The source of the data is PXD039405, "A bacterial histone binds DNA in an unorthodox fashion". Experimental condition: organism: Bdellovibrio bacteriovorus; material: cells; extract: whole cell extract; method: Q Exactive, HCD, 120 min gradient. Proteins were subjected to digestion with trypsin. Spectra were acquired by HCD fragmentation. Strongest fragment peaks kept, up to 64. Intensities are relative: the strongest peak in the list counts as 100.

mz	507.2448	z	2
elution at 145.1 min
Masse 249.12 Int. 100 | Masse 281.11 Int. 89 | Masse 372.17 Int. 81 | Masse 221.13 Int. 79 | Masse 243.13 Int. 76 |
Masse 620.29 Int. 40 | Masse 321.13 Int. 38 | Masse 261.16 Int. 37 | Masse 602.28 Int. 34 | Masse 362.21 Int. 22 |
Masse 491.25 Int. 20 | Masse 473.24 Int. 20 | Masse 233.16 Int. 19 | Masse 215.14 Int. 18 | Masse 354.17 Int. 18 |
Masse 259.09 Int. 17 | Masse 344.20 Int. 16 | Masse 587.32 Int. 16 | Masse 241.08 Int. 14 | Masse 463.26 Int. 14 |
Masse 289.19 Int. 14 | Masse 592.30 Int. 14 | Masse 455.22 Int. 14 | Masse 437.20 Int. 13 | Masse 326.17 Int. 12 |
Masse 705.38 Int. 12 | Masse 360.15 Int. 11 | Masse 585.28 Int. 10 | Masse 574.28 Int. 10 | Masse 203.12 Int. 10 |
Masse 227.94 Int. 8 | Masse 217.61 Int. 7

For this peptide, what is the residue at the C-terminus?
Aspartate, i.e. D.

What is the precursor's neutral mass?
By the relation M = (m/z − 1.00728) × 2, M is 1012.475 Da.

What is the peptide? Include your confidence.
TFLEELFD [almost certain]

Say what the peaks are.
215.14 [int. LE-CO], 221.13 [a2+], 233.16 [int. FL-CO], 241.08 [int. EE-H2O], 243.13 [int. LE], 249.12 [b2+], 259.09 [int. EE], 261.16 [int. FL], 281.11 [y2+], 344.20 [b3-H2O+], 354.17 [int. LEE-H2O], 362.21 [b3+], 372.17 [int. LEE], 473.24 [b4-H2O+], 491.25 [b4+], 592.30 [a5+], 602.28 [b5-H2O+], 620.29 [b5+]

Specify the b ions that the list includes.
b2, b3, b4 and b5.